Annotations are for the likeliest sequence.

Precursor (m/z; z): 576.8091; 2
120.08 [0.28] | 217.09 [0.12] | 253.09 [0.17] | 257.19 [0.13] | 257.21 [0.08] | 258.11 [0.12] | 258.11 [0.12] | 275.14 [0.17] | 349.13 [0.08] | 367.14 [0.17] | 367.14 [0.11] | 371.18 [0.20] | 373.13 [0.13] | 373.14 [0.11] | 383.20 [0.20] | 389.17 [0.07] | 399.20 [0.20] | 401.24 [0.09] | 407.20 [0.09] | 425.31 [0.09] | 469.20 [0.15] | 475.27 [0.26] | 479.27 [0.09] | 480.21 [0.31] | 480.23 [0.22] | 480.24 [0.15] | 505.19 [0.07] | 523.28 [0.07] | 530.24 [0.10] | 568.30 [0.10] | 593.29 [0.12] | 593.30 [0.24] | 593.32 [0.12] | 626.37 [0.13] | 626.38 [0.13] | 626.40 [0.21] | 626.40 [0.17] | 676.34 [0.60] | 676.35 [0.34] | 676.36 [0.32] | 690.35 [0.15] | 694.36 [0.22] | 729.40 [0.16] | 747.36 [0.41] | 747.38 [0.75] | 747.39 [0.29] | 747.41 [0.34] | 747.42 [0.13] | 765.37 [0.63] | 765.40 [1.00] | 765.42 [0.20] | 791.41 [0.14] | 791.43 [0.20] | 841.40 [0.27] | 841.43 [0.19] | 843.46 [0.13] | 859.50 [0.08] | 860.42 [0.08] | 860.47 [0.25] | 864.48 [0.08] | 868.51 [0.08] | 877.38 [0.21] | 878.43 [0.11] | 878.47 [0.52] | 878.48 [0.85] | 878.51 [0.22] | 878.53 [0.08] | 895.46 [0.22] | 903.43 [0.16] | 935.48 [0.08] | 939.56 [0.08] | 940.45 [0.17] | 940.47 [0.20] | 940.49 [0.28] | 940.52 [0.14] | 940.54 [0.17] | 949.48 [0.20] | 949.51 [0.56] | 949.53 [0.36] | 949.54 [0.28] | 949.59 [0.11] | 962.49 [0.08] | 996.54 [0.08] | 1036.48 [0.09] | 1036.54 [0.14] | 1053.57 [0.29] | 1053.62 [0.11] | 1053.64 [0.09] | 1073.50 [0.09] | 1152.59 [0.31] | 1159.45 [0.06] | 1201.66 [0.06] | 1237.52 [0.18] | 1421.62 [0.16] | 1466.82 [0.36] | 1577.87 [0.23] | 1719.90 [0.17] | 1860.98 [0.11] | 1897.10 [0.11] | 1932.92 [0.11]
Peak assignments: 253.09 -> b2; 258.11 -> y3-NH3; 275.14 -> y3; 349.13 -> b4-H2O; 367.14 -> b4; 383.20 -> b8++; 475.27 -> b10++; 480.21 -> b5; 568.30 -> precursor-NH3++; 593.30 -> b6; 676.35 -> b7-H2O; 694.36 -> b7; 747.38 -> b8-H2O; 765.40 -> b8; 860.47 -> b9-H2O; 878.47 -> b9; 949.51 -> b10
Peptide: DHGGIITAIAQG
Posterior probability: 0.90
PTMs: none
Elemental formula: C49H81N15O17
Theoretical neutral mass: 1151.5935 Da
Error: +8.8 ppm
Organism: Homo sapiens
Residues the ladder does not order: D1-H2, Q11-G12

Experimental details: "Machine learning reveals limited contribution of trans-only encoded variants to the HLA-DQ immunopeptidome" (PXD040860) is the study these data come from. The biological source of the sample is Homo sapiens. Sample details: run type: fraction series; strain: IHW09090; material: HLA-homozygous B lymphoblastoid cells; medium: RPMI with 15% fetal bovine serum and sodium pyruvate; extract: HLA-DQ-bound peptides (SPVL3 antibody affinity eluate); fraction: RP-HPLC fraction 20. Was there a digestion step? No, the peptides were measured without protease treatment. The experiment used TripleTOF 5600 as its mass spectrometer.